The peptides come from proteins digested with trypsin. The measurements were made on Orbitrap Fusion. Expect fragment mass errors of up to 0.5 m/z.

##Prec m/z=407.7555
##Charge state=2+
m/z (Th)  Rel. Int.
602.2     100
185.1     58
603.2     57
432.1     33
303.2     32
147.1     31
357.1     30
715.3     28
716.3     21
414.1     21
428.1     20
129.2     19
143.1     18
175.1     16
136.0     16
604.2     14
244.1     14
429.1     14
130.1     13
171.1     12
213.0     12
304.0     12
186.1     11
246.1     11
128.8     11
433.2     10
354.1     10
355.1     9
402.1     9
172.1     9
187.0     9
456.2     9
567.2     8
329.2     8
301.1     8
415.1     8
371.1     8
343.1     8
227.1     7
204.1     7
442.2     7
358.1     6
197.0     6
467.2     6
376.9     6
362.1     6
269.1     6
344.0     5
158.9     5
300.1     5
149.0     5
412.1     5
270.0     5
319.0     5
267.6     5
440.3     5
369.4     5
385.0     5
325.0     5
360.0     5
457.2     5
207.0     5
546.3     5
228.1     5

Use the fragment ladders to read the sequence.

Charge 2+ and m/z 407.7555 put the neutral mass of the precursor at 813.496 Da.

y series, read from the C-terminus, beginning at water plus a proton (19.018):
y1 147.1: +128.1 = K/Q
y2 246.1: +99.0 = V
y3 303.2: +57.1 = G
y4 432.1: +128.9 = E
y6 602.2: +170.1 = tentatively A + V, or G + L/I, order unknown
y7 715.3: +113.1 = L/I
The last y ion falls 99.2 short of MH+, which corresponds to V

b ladder, starting at 1.007 for a proton, read from the N-terminus:
b2 213.0: +212.0 = tentatively D + P, or L/I + V, order unknown
b3 270.0: +57.0 = G

Given the precursor mass, the b ion at 270.0 and the y ion at 432.1 break bonds that are 113.4 apart: L/I

Match = VLGIEGVK, mass (calc.) = 813.496 Da. Note that the steps do not separate L from I or K from Q.

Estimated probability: 0.99
Explained peaks: 602.2 (y6), 185.1 (a2), 432.1 (y4), 303.2 (y3), 147.1 (y1), 715.3 (y7), 414.1 (y4-H2O), 213.0 (b2), 246.1 (y2), 433.2 (y4 M+1), 270.0 (b3)